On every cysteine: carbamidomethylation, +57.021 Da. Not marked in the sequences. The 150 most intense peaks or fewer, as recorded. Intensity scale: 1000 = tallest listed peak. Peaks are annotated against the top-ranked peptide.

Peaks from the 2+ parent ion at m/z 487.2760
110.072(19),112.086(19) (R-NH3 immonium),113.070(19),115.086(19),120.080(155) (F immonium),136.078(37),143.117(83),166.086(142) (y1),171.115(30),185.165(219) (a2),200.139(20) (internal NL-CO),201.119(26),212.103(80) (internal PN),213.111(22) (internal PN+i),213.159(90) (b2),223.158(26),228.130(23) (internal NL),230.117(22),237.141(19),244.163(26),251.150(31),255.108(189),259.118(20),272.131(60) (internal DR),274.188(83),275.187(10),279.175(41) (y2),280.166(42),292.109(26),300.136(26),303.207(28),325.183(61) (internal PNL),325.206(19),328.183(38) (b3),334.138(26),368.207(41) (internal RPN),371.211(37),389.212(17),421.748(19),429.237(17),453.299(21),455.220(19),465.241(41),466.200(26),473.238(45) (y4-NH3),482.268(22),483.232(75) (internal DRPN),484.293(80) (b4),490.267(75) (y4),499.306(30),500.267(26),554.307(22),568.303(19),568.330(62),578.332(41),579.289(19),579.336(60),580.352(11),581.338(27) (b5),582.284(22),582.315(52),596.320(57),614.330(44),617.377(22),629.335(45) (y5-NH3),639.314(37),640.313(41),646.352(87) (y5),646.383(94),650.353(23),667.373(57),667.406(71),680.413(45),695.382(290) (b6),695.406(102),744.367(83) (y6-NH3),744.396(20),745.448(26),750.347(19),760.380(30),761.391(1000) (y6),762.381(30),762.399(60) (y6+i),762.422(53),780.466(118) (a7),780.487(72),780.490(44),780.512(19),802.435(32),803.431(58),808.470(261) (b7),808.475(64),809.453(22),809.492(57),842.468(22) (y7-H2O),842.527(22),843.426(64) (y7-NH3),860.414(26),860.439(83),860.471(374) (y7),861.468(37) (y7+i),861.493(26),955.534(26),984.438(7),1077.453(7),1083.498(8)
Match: IVDRPNLF
Match confidence: confident
PTMs: none | Formula: C45H72N12O12 | Theoretical neutral mass: 972.5393 Da | Backbone bonds with an ion: 7 of 7 | Observed mass: 972.537 Da

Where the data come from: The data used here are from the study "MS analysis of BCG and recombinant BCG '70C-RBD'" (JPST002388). The sample: organism: Mycobacterium bovis BCG; medium: Sauton medium; extract: SDS-PAGE gel band, in-gel trypsin digest. Digestion of the proteins employed trypsin. The data come from TripleTOF 5600.